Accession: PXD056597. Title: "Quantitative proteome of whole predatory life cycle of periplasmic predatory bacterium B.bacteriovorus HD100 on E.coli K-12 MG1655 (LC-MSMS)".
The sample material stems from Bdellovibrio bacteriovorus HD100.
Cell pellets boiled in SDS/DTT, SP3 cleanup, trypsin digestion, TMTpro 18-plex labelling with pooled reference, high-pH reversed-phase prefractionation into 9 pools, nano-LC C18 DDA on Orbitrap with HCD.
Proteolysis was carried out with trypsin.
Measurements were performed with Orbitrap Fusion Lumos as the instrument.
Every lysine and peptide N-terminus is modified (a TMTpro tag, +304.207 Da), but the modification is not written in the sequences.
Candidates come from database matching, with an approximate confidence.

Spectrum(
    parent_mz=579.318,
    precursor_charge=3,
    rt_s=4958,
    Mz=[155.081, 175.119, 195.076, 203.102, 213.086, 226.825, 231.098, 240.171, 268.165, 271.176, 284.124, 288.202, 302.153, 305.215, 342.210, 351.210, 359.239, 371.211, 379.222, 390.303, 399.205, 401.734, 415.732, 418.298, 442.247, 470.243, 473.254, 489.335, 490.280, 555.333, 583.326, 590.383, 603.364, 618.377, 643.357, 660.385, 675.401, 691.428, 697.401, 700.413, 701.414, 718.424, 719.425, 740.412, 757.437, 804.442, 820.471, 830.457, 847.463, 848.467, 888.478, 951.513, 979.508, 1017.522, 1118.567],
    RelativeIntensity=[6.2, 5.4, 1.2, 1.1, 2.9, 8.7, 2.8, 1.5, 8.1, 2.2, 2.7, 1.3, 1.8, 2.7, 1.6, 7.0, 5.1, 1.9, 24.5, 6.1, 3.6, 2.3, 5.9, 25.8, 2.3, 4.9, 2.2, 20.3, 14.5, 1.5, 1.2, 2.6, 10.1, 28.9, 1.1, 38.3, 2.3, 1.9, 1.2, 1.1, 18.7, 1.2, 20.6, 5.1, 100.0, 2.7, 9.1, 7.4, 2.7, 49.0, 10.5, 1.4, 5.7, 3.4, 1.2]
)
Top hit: IAETEMPGLMALR - very strong
Chemical formula: C69[13C]7H131N17[15N]2O22S2
Matched intensity: 91%
Cleavages seen: 12 of 12
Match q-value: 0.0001
Protein: Adenosylhomocysteinase (ahcY, Q6MNC0)
Location: 50-62
Fragment annotation:
ion	m/z
int(PG)	155.08
y1	175.12
int(ET-CO)	203.10
int(ET-H2O)	213.09
int(ET)	231.10
int(PGL)	268.17
y2-NH3	271.18
y2	288.20
int(GLM)	302.15
cleaved tag	305.22
y3-NH3	342.21
y3	359.24
y7^2+	379.22
a1	390.30
int(MPGL)	399.21
b1	418.30
int(PGLMA)	470.24
y4-NH3	473.25
b2	489.34
y4	490.28
int(PGLMAL)	583.33
a3	590.38
y5	603.36
b3	618.38
y6-NH3	643.36
y6	660.39
a4	691.43
b4-H2O	701.41
b4	719.43
y7-NH3	740.41
y7	757.44
a5	820.47
b5-H2O	830.46
b5	848.47
y8	888.48
a6	951.51
b6	979.51
y9	1017.52
y10	1118.57